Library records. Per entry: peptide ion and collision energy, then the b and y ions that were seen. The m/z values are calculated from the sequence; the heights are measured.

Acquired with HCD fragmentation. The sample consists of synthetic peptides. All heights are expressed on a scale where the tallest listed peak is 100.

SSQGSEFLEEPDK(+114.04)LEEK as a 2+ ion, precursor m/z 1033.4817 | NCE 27
147.113 4 y1
276.155 9 y2
303.130 2 b3
360.151 8 b4
405.198 9 y3
447.183 4 b5
518.282 15 y4
576.226 12 b6
723.294 13 b7
760.420 18 y5
810.394 3 y12^2
836.378 13 b8
853.910 3 y13^2
875.447 4 y6
882.420 10 y14^2
946.450 11 y15^2
965.421 11 b9
972.500 100 y7
989.966 3 y16^2
1094.464 12 b10
1101.542 51 y8
1230.585 64 y9
1343.669 43 y10
1490.737 37 y11
1548.681 3 b13
1706.812 6 y13
1763.833 6 y14

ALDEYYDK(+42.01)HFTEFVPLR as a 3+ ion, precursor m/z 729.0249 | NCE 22
185.128 19 b2
300.155 12 b3
385.256 10 y3
429.198 6 b4
484.324 3 y4
573.309 5 y9^2
592.261 4 b5
631.393 5 y5
658.362 7 y10^2
715.875 12 y11^2
760.435 5 y6
777.841 4 b12^2
797.407 41 y12^2
861.483 4 y7
878.938 33 y13^2
943.460 20 y14^2
1000.973 100 y15^2
1008.551 2 y8
1057.515 2 y16^2

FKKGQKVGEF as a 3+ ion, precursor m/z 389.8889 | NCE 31
166.086 100 y1
231.147 6 b4^2
276.171 16 b2
359.224 6 b6^2
404.266 3 b3
408.758 6 b7^2
437.269 15 b8^2
446.748 15 y8^2
461.287 2 b4
501.790 39 b9^2
510.795 54 y9^2
579.314 6 y5
589.346 4 b5
717.441 4 b6
764.394 9 y7
892.489 5 y8

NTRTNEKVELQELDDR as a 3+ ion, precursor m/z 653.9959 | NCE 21
175.119 11 y1
290.146 53 y2
405.173 2 y3
422.717 2 b7^2
472.251 18 b8^2
518.257 7 y4
536.773 16 b9^2
558.780 8 y9^2
593.315 20 b10^2
622.828 3 y10^2
647.299 11 y5
657.344 12 b11^2
716.332 7 b6
721.865 11 b12^2
775.358 14 y6
778.407 2 b13^2
835.921 100 b14^2
844.427 6 b7
888.442 9 y7
893.434 19 b15^2
1017.485 7 y8
1116.553 3 y9

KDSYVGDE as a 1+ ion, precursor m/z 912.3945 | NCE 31
148.060 3 y1
244.129 76 b2
263.087 7 y2
320.109 15 y3
331.161 20 b3
419.177 28 y4
494.225 46 b4
582.241 10 y5
593.293 100 b5
650.314 19 b6
669.273 7 y6
765.341 65 b7

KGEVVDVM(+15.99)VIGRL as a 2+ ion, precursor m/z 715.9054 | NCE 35
132.102 10 y1
186.124 54 b2
315.166 77 b3
345.224 54 y3
414.235 100 b4
458.309 40 y4
513.303 73 b5
557.377 40 y5
628.330 50 b6
704.412 29 y6
727.398 25 b7
803.481 46 y7
874.434 15 b8
918.508 54 y8
1017.576 56 y9
1116.645 35 y10
1245.687 10 y11
1302.709 29 y12

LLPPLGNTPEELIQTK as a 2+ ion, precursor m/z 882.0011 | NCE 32
147.113 3 y1
227.175 3 b2
248.160 7 y2
376.219 5 y3
479.266 2 y8^2
489.303 2 y4
602.387 2 y5
720.391 8 y13^2
768.917 100 y14^2
957.525 6 y8
1058.573 2 y9
1161.615 8 b11
1229.637 4 y11
1342.721 2 y12
1439.774 5 y13
1536.827 2 y14

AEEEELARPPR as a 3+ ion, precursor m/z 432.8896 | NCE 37
175.119 100 y1
201.087 22 b2
263.166 4 y4^2
272.172 5 y2
298.685 10 y5^2
355.227 24 y6^2
369.224 41 y3
419.748 27 y7^2
484.270 36 y8^2
548.791 66 y9^2
596.363 5 y5
613.312 18 y10^2

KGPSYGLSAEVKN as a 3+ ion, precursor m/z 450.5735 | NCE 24
131.081 15 y2^2
133.061 17 y1
186.124 2 b2
245.137 2 y4^2
261.156 26 y2
280.656 20 y5^2
295.650 10 b6^2
324.172 44 y6^2
352.192 7 b7^2
360.224 45 y3
370.208 5 b4
380.714 4 y7^2
395.708 23 b8^2
431.227 2 b9^2
489.267 68 y4
495.748 2 b10^2
533.272 9 b5
534.272 2 y10^2
560.304 54 y5
590.293 100 b6
609.330 2 b12^2
647.336 67 y6
703.377 70 b7
760.420 2 y7
790.409 22 b8
817.441 2 y8
861.446 8 b9
990.489 4 b10
1089.557 5 b11

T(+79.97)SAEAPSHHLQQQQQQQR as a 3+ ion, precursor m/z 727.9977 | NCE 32
175.119 5 y1
269.053 2 b2
303.178 5 y2
340.090 2 b3
431.236 5 y3
472.239 2 y7^2
536.268 1 y8^2
559.295 9 y4
592.810 2 y9^2
661.340 18 y10^2
687.353 13 y5
729.869 11 y11^2
773.385 7 y12^2
815.412 12 y6
821.911 100 y13^2
857.430 51 y14^2
921.951 78 y15^2
943.470 19 y7
957.470 22 y16^2
1000.986 26 y17^2
1071.529 19 y8
1184.613 13 y9
1321.672 7 y10

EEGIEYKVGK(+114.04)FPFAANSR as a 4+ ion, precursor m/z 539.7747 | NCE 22
175.119 1 y1
188.601 1 y3^2
224.119 10 y4^2
259.092 8 b2
259.638 8 y5^2
262.151 6 y2
316.114 1 b3
376.194 36 y3
381.698 48 y7^2
429.198 2 b4
436.567 1 y11^3
447.231 71 y4
455.233 11 y8^2
465.570 1 b11^3
479.265 6 y12^3
497.921 1 b12^3
518.268 91 y5
533.619 39 y13^3
546.944 3 b13^3
558.241 1 b5
570.623 47 b14^3
576.301 4 y9^2
576.634 100 y14^3
594.302 1 b15^3
604.812 24 y10^2
614.328 9 y15^3
633.336 77 y16^3
654.346 16 y11^2
665.337 18 y6
676.350 3 y17^3
697.851 2 b11^2
718.394 5 y12^2
762.389 49 y7
799.926 6 y13^2
855.430 2 b14^2
864.447 10 y14^2
909.458 6 y8
949.500 2 y16^2

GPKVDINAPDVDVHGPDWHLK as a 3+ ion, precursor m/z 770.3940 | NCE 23
382.245 50 b4
544.785 50 y9^2
729.373 100 b14^2
757.884 50 b15^2
852.436 50 y7
863.923 50 b17^2
964.469 100 y17^2
1014.003 50 y18^2

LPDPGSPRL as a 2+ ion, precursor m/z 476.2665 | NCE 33
132.102 3 y1
211.144 4 b2
313.685 34 y6^2
326.171 6 b3
371.198 3 y7^2
385.256 2 y3
419.725 13 y8^2
472.288 3 y4
529.309 10 y5
626.362 100 y6
741.389 15 y7
838.442 5 y8